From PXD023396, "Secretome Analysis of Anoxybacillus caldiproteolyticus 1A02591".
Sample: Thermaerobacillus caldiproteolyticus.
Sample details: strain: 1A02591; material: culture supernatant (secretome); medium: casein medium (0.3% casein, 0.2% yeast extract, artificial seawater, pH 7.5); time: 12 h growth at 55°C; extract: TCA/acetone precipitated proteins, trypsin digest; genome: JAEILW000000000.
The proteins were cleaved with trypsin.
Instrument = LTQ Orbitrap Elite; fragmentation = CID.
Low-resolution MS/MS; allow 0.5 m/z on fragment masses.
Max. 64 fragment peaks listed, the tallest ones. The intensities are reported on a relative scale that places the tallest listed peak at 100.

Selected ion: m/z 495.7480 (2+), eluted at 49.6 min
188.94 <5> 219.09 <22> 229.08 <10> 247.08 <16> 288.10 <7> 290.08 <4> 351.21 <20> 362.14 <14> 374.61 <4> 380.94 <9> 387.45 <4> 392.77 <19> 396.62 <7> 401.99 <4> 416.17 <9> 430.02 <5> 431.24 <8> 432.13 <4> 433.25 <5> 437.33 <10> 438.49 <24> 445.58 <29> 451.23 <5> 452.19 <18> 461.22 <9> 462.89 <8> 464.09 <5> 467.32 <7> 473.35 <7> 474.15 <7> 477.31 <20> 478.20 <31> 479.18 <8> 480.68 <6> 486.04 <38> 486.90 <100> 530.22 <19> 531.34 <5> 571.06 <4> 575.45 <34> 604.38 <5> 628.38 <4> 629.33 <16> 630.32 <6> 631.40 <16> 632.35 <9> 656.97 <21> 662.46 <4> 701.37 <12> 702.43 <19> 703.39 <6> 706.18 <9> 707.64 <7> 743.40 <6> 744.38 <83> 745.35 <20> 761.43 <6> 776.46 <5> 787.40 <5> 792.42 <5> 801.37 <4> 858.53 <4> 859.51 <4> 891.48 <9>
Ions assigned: 486.90 p-H2O++, 744.38 y7, 575.45 b5, 219.09 a2, 745.35 y7 isotope, 530.22 y5, 629.33 y6, 247.08 b2, 362.14 b3, 229.08 b2-H2O, 437.33 y8-H2O++, 461.22 b4, 416.17 y4, 891.48 y8, 630.32 y6 isotope, 531.34 y5 isotope, 787.40 b7, 433.25 a4
Proposed sequence: VFDVNPDGK, probability 99%
Modifications: none | Theoretical neutral mass: 989.4818 Da | Share of listed intensity explained: 46% | Bonds covered: 6 of 8 | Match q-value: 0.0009 | From protein: long-chain-alcohol dehydrogenase (HNR31_002379, A0A7W0C0N7) | Position in protein: 311-319 | Species: Thermaerobacillus caldiproteolyticus